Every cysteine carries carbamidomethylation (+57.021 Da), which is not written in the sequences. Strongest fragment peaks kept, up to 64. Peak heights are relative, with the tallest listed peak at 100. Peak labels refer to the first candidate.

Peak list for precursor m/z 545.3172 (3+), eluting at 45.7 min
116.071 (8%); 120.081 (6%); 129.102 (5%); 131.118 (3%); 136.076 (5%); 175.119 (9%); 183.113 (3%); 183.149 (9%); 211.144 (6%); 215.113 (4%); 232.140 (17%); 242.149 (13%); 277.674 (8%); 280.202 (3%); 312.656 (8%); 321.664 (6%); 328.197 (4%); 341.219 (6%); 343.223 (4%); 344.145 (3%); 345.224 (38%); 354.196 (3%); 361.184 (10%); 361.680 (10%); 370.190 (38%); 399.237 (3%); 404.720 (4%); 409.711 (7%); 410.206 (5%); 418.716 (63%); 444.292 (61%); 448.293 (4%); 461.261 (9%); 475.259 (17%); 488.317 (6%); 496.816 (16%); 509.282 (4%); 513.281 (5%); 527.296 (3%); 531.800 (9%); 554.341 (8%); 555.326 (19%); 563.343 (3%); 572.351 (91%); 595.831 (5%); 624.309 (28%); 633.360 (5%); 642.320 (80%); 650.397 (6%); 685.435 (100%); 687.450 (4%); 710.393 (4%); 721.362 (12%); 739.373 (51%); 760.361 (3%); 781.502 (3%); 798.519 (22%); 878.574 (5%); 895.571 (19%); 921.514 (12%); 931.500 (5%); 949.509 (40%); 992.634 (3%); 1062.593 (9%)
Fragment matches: 175.119 is y1, 183.149 is internal PI-CO, 211.144 is internal PI, 215.113 is y2-NH3, 232.140 is y2, 242.149 is internal LQ, 312.656 is b5-H2O^2, 321.664 is b5^2, 328.197 is y3-NH3, 341.219 is internal LQV, 343.223 is y6^2, 345.224 is y3, 361.184 is b6-H2O^2, 361.680 is b6-NH3^2, 370.190 is b6^2, 399.237 is b3, 409.711 is b7-H2O^2, 410.206 is b7-NH3^2, 418.716 is b7^2, 444.292 is y4, 448.293 is y8^2, 475.259 is b8^2, 496.816 is y9^2, 509.282 is b4-H2O, 513.281 is internal LRQD, 527.296 is b4, 531.800 is b9^2, 555.326 is y5-NH3, 572.351 is y5, 595.831 is b10^2, 624.309 is b5-H2O, 642.320 is b5, 685.435 is y6, 721.362 is b6-H2O, 739.373 is b6, 798.519 is y7, 895.571 is y8, 921.514 is a8, 931.500 is b8-H2O, 949.509 is b8, 1062.593 is b9
First choice: ELRQDPPILQVLGR
Match confidence: very strong, 99%
Mods: none; Theoretical neutral mass: 1632.9311 Da; Mass error: -0.8 ppm; Matched intensity: 88%; Backbone bonds with an ion: 11 of 13; Residues the ladder does not order: E1-R3

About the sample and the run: Experimental condition: run type: standard. Peptide fragmentation: HCD. The sample consists of synthetic peptides.